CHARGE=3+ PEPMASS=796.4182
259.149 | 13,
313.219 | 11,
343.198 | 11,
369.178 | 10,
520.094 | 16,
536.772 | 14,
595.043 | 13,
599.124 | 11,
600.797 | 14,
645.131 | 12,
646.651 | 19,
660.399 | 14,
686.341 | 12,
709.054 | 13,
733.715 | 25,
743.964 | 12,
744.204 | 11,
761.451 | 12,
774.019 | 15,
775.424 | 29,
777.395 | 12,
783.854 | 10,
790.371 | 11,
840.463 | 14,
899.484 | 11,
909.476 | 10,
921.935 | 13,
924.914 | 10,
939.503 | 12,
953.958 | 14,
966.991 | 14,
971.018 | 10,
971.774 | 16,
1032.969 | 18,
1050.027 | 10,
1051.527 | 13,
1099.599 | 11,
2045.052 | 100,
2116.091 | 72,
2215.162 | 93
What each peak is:
  2045.052 y17
  2215.162 y19
  2116.091 y18
  775.424 y7
  660.399 y6
  939.503 b9-H2O
  343.198 b4
  1050.027 y18-NH3(2+)
First choice: TAVALDC(+57.02)ILHQNYLN(+0.98)GLTNKK
P(correct): 55%
Precursor neutral mass: 2386.233 Da

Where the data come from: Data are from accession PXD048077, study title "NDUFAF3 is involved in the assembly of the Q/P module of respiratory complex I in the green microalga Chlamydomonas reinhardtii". Biological source: Chlamydomonas reinhardtii. Recorded for this sample: material: purified mitochondria; extract: immunoprecipitation eluate. The protease here was trypsin. MS used: Q Exactive.